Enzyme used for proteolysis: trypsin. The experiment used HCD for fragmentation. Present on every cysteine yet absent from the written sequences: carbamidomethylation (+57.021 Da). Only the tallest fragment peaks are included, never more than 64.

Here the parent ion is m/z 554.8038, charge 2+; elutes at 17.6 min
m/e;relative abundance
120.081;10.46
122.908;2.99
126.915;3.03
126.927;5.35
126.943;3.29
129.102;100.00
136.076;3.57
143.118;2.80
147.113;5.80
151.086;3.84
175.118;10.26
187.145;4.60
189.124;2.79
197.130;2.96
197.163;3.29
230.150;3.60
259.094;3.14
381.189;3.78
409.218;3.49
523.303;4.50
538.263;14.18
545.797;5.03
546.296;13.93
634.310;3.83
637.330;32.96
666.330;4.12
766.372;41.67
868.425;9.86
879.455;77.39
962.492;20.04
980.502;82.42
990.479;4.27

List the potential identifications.
* KTLEVESFR [99%]

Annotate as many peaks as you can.
120.08 -> immonium F, 175.12 -> y1, 230.15 -> b2, 409.22 -> y3, 538.26 -> y4, 545.80 -> precursor-H2O++, 637.33 -> y5, 766.37 -> y6, 879.46 -> y7, 962.49 -> y8-H2O, 980.50 -> y8

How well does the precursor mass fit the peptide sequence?
The error is +0.6 ppm relative to the theoretical m/z of 554.8035.

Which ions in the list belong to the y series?
y1, y3, y4, y5, y6, y7 and y8.

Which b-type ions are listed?
b2.

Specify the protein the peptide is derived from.
Protein canopy-like 2 (CNPY2, A0A2B4SMY2), residues 52 to 60.